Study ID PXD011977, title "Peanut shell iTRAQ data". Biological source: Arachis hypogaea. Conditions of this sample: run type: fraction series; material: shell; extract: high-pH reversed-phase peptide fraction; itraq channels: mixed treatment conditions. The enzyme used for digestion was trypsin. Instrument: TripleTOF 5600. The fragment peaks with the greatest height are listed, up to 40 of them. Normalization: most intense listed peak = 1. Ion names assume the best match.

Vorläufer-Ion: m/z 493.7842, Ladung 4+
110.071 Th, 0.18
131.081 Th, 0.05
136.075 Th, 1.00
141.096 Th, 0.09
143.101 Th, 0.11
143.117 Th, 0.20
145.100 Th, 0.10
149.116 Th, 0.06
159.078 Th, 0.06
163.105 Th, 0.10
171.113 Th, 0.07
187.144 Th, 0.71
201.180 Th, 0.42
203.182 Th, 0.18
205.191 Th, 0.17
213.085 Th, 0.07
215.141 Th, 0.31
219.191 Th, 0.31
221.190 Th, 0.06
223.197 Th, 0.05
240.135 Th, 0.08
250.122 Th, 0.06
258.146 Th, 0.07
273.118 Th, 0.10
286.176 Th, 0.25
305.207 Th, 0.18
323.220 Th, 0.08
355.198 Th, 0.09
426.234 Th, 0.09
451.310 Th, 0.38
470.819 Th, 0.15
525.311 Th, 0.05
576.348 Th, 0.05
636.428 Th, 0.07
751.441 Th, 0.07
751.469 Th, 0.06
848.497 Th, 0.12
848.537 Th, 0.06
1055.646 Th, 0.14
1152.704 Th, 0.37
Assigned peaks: Imm-Y (136.075) | a2 (187.144) | y1 (451.310) | y5 (1152.704) | b2 (215.141) | b3 (286.176) | int. AV-CO (143.117) | tag ion (305.207) | y3(2+) (470.819) | y4 (1055.646) | int. SAN (273.118) | int. AVS-H2O (240.135) | int. AV (171.113) | int. PD (213.085) | int. AVS (258.146) | int. SA (159.078) | b6-H2O (525.311) | int. SA-CO (131.081)
Assignment: TLAVSANYPDGK[iTRAQ8plex]K[iTRAQ8plex] (confident)
PTMs: an iTRAQ 8-plex tag on K12 and an iTRAQ 8-plex tag on K13; Formula: C74[13C]14H146N22[15N]2O26; Bonds covered: 6 of 12; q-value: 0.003; From protein: Legume lectin domain-containing protein (Ahy_A09g041451, A0A445BCT0); Residues: 204-216; Observed mass: 1971.108 Da; Stretches of unproven order: T1-L2, V4-Y8, G11-K12